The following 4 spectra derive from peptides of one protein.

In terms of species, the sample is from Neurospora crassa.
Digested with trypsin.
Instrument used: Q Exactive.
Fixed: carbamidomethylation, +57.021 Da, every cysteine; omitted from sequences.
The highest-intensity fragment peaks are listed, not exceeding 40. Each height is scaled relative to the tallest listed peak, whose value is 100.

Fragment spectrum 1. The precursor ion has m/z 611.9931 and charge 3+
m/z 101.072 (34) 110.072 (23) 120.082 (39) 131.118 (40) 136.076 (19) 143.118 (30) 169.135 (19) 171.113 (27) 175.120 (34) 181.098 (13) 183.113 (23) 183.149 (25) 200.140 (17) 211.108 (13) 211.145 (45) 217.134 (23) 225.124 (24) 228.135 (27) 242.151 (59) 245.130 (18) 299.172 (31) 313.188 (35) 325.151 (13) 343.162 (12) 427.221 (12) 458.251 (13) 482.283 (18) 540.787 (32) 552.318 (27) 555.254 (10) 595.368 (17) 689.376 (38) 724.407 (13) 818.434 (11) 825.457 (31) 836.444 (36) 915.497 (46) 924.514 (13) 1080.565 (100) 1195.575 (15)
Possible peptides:
1) IQAVQVDPFFHTYIR (almost certain, 99%)
Interpreted peaks: 1080.565 y8, 242.151 b2, 120.082 imm F, 689.376 y5, 836.444 y6, 313.188 b3, 175.120 y1, 101.072 imm Q, 540.787 y8++, 299.172 internal QAV, 143.118 internal AV-CO, 171.113 internal AV, 228.135 internal VQ, 552.318 y4, 225.124 b2-NH3, 217.134 internal PF-CO, 110.072 imm H, 136.076 imm Y, 245.130 internal PF, 200.140 internal VQ-CO, 343.162 internal QVD, 818.434 y6-H2O

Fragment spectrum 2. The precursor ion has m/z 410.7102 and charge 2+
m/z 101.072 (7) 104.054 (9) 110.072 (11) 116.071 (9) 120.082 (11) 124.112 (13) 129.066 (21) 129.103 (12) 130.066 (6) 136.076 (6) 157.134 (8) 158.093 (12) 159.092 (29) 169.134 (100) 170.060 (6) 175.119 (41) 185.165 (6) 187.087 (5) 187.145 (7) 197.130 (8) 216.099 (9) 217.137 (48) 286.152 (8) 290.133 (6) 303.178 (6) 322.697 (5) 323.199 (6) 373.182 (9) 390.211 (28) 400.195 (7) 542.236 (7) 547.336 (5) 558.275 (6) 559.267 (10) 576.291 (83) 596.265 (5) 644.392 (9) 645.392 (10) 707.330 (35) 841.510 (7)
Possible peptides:
1) TLDTQSR (highly likely, 90%)
Interpreted peaks: 175.119 y1, 390.211 y3, 158.093 y1-NH3, 559.267 b5, 373.182 y3-NH3, 197.130 b2-H2O, 187.145 a2, 101.072 imm Q, 542.236 b5-NH3

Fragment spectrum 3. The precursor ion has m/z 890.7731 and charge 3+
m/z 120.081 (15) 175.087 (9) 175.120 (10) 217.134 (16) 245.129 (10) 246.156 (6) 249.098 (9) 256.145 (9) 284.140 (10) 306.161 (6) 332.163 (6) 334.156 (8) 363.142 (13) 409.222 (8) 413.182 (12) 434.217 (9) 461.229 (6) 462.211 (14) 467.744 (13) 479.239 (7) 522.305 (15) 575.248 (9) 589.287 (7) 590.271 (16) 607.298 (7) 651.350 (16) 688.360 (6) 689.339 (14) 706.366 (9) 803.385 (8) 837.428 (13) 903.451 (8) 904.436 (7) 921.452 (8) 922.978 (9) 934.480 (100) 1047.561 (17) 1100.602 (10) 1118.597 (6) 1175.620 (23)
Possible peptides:
1) QHNVQVNTPFSNEGALPWELYAR (almost certain, 99%)
Interpreted peaks: 934.480 y7, 1175.620 y10, 1047.561 y8, 590.271 b5-NH3, 217.134 internal PF-CO, 651.350 y5, 120.081 imm F, 522.305 y4, 689.339 b6-NH3, 462.211 b4-NH3, 363.142 b3-NH3, 837.428 y6, 467.744 y7++, 413.182 internal PWE, 284.140 internal PW, 175.120 y1, 245.129 internal PF, 1100.602 y9-H2O, 249.098 b2-NH3, 256.145 internal PW-CO, 575.248 internal PFSNE, 706.366 b6, 803.385 b7-NH3, 903.451 b8-H2O, 921.452 b8, 409.222 y3, 589.287 b5-H2O, 607.298 b5, 904.436 b8-NH3, 479.239 b4, 461.229 b8++, 1118.597 y9, 246.156 y2, 332.163 internal PFS, 688.360 b6-H2O

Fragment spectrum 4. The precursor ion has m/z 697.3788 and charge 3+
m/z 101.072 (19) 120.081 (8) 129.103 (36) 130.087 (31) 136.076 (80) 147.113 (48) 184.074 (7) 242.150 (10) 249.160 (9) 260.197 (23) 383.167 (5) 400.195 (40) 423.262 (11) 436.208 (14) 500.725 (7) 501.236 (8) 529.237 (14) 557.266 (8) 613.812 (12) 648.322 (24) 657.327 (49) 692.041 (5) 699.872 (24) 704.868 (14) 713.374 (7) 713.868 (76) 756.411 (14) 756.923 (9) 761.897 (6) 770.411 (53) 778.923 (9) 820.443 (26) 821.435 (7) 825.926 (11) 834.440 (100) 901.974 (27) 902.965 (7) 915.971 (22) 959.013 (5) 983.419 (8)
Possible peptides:
1) RGADEARDELLSLLQYLK (almost certain, 99%)
Interpreted peaks: 834.440 b15++, 136.076 imm Y, 713.868 b13++, 770.411 b14++, 657.327 b12++, 147.113 y1, 400.195 b4, 129.103 y1-H2O, 130.087 y1-NH3, 648.322 b12-H2O++, 260.197 y2, 915.971 b16++, 101.072 imm Q, 529.237 b5, 704.868 b13-H2O++, 436.208 b8++, 613.812 b11++, 825.926 b15-NH3++, 423.262 y3, 242.150 internal LQ, 557.266 b10++, 983.419 b9-NH3, 500.725 b9++, 761.897 b14-NH3++, 383.167 b4-NH3

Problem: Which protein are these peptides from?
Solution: RNA binding effector protein Scp160 (NCU03897, V5IM50).

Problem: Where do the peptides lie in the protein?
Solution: TLDTQSR (59-65), QHNVQVNTPFSNEGALPWELYAR (493-515), IQAVQVDPFFHTYIR (539-553), RGADEARDELLSLLQYLK (844-861).

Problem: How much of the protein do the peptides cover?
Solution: 5% of the sequence (63 out of 1283 residues).